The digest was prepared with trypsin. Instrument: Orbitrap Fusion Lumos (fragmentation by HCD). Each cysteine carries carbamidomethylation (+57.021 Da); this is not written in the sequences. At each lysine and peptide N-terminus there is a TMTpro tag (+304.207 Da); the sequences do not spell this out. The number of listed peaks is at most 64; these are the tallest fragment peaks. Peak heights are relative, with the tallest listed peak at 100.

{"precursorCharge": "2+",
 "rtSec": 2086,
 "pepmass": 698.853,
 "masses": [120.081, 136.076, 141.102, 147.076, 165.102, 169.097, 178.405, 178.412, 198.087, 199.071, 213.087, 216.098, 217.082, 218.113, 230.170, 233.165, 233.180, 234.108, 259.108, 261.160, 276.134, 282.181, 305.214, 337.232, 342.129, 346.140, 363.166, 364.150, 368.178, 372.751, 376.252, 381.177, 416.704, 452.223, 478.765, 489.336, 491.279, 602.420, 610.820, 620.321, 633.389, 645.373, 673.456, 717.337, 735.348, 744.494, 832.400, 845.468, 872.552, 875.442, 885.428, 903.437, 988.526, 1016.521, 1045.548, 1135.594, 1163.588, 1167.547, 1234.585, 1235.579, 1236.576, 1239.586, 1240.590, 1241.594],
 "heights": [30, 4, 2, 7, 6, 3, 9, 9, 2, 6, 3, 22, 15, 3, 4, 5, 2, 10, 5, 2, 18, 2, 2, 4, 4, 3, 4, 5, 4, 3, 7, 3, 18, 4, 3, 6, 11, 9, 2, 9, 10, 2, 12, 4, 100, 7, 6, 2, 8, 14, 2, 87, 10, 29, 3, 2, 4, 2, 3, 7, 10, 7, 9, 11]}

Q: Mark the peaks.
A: 234.108 -> y2 +QS | 381.177 -> y3 +F | 376.252 -> b1 +A | 491.279 -> b2 +D | 620.321 -> b3 +E | 735.348 -> b4 +D | 832.400 -> b5 +P | 903.437 -> b6 +A | 1016.521 -> b7 +L | 1163.588 -> b8 +F | 216.098 -> y2-H2O | 217.082 -> y2-NH3 | 363.166 -> y3-H2O | 364.150 -> y3-NH3 | 717.337 -> b4-H2O | 885.428 -> b6-H2O | 875.442 -> a6 | 988.526 -> a7 | 1135.594 -> a8 | 141.102 -> int PA-CO | 169.097 -> int PA | 213.087 -> int DP | 233.165 -> int LF-CO | 261.160 -> int LF | 276.134 -> int FQ | 282.181 -> int PAL | 342.129 -> int EDP | 120.081 -> imm(F) | 305.214 -> cleaved tag

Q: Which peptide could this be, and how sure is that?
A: {"ADEDPALFQS": 0.99}

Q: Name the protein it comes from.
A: Phosphatidylinositol transfer protein beta isoform (PITPNB, P48739), residues 156 to 165.

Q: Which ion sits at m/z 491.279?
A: What appears at m/z 491.279 is b2, namely the first 2 residues (AD), charge 1+.